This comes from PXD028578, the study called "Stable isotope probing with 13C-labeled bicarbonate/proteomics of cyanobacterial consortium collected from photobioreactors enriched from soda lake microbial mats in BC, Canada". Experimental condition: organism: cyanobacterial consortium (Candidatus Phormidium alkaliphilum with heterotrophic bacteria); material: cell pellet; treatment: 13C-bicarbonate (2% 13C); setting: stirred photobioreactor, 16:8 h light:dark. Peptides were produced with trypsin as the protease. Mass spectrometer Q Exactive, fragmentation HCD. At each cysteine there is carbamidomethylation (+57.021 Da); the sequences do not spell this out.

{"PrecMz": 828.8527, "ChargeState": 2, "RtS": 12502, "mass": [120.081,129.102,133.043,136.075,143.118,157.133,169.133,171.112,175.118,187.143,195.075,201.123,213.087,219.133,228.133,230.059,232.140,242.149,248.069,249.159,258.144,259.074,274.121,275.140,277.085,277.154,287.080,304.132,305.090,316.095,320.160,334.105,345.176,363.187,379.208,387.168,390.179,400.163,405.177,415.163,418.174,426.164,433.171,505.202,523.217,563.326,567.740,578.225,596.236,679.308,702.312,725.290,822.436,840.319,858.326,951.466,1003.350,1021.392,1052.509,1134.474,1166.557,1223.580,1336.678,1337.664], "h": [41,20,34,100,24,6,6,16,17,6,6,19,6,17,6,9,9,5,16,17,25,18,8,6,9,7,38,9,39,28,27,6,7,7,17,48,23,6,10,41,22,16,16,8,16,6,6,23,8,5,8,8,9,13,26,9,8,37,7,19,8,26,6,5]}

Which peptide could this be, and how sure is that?
EM[Oxidation]GVYFDYICSGLS (0.99)

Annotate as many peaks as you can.
120.081 [imm F], 133.043 [imm C(cam)], 136.075 [imm Y], 143.118 [int(GL-CO)], 171.112 [int(GL)], 201.123 [y2-H2O], 213.087 [b2-CH4SO], 219.133 [y2], 230.059 [int(CS-H2O)], 248.069 [int(CS)], 249.159 [int(YI-CO)], 258.144 [y3-H2O], 259.074 [b2-H2O], 274.121 [int(IC)], 277.085 [b2], 277.154 [int(YI)], 287.080 [int(CSG-H2O)], 304.132 [int(M[Oxidation]GV)], 305.090 [int(CSG)], 316.095 [b3-H2O], 320.160 [int(GVY)], 334.105 [b3], 345.176 [y4-H2O], 363.187 [y4], 405.177 [a4], 415.163 [b4-H2O], 418.174 [int(ICSG)], 426.164 [int(YFD)], 433.171 [b4], 505.202 [y5-H2O], 523.217 [y5], 578.225 [b5-H2O], 596.236 [b5], 679.308 [b6-CH4SO], 725.290 [b6-H2O], 840.319 [b7-H2O], 858.326 [b7], 1021.392 [b8], 1134.474 [b9]

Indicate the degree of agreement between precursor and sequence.
Calc. m/z 828.8496, error +3.7 ppm.